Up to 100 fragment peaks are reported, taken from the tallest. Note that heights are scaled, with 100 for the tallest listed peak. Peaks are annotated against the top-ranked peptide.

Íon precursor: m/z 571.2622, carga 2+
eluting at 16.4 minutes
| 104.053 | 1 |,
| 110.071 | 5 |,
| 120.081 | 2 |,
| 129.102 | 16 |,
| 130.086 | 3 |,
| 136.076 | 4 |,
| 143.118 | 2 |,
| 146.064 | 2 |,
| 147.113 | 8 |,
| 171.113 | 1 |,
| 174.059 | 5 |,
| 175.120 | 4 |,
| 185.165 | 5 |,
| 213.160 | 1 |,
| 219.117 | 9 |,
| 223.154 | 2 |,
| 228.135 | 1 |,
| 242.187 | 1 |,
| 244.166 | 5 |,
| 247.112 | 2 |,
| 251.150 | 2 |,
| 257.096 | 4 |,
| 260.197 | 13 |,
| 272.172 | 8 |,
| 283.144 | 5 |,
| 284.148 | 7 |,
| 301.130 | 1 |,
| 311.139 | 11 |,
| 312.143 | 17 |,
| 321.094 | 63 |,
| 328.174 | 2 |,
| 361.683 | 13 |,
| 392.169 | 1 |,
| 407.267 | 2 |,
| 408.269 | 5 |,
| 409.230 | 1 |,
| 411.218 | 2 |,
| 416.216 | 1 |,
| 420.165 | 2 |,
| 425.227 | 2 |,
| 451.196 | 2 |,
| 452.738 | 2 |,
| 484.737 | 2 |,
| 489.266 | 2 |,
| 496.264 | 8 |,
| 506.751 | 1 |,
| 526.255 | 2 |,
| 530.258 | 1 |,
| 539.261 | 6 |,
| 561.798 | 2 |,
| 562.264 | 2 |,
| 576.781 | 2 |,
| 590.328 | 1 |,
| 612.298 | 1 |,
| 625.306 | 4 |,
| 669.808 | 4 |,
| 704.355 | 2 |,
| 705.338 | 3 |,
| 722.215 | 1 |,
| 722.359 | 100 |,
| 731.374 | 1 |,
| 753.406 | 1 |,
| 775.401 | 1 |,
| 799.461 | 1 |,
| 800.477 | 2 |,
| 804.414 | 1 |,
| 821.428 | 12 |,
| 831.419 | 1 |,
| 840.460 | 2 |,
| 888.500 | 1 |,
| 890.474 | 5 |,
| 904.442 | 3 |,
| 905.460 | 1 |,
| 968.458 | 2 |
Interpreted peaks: 722.359 y(6) | 321.094 b(2) | 361.683 y(6) 2+ | 821.428 y(7) | 219.117 int M(+15.99)V-CO | 496.264 y(4) | 272.172 y(2) | 539.261 p-CH4SO 2+ | 174.059 b(1) | 110.071 imm. H | 625.306 y(5) | 257.096 b(2)-CH4SO | 175.120 y(1) | 705.338 y(6)-NH3 | 247.112 int M(+15.99)V | 968.458 y(8) | 146.064 a(1) | 420.165 b(3) | 452.738 y(8)-CH4SO 2+ | 411.218 y(7) 2+ | 704.355 y(6)-H2O | 451.196 int PESH | 484.737 y(8) 2+ | 409.230 y(3) | 392.169 a(3) | 104.053 imm. M
Suggested sequence: (+42.01)-MM(+15.99)VPESHPR
P(correct): 0.99
Other candidates: n/a
Chemical formula: C47H76N14O15S2
Theoretical neutral mass: 1140.5056 Da
Error: +3.7 ppm
Intensity explained: 62%
Protein match: 4-phosphopantoate--beta-alanine ligase (MMP1306, Q6LXP3)
Location: 1-9
Organism: Methanococcus maripaludis
Neutral mass: 1140.510 Da
Residues the ladder does not order: none

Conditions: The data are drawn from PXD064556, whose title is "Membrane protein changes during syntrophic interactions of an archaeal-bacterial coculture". The study's record names Nitratidesulfovibrio vulgaris str. Hildenborough and Methanococcus maripaludis S2. The sample: treatment: monoculture; material: whole cells; medium: CCMA medium, anaerobic, 37 °C; time: stationary phase. Protein cleavage by trypsin. How were the spectra acquired? On Orbitrap Exploris 480, using HCD.